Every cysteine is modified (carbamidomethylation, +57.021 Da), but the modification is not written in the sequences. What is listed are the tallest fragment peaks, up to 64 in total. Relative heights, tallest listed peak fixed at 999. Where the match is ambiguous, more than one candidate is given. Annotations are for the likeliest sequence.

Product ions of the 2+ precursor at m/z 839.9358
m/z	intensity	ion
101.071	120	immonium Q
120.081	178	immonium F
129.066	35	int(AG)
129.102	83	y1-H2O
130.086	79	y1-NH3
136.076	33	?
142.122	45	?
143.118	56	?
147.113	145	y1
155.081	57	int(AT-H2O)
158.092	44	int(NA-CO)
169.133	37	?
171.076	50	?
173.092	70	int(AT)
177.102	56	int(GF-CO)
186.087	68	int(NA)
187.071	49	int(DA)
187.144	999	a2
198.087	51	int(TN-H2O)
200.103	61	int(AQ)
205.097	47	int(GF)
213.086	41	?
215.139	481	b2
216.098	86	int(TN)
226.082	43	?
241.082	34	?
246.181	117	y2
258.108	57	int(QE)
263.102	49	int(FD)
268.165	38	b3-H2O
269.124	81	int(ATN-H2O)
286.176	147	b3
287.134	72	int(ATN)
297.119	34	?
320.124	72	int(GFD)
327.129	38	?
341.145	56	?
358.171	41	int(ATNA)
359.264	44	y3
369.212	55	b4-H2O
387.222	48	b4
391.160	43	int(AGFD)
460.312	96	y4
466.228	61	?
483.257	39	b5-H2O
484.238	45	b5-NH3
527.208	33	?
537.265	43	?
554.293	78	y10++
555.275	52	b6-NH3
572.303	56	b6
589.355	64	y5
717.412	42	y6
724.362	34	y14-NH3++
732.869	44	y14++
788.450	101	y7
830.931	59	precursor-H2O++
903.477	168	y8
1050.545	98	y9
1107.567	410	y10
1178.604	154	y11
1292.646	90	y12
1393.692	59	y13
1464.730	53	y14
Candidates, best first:
#1 TLATNAGFDAQETIVK [99%]
Modified residues: none; Chemical formula: C73H119N19O26; Backbone bonds with an ion: 14 of 15; Protein: BMA-CCT-6, isoform a (bma-cct-6, A0A0K0IYN9); Location: 457-472; Protein's organism: Brugia malayi; Measured neutral mass: 1677.857 Da

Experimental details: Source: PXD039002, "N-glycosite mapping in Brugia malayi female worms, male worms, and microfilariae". The analysed material came from Brugia malayi. Sample conditions: material: microfilariae; time: microfilariae; treatment: PNGase F deglycosylation in 18O water; extract: total tryptic peptides (no enrichment). The protease here was trypsin. Recorded with HCD fragmentation (instrument: Q Exactive).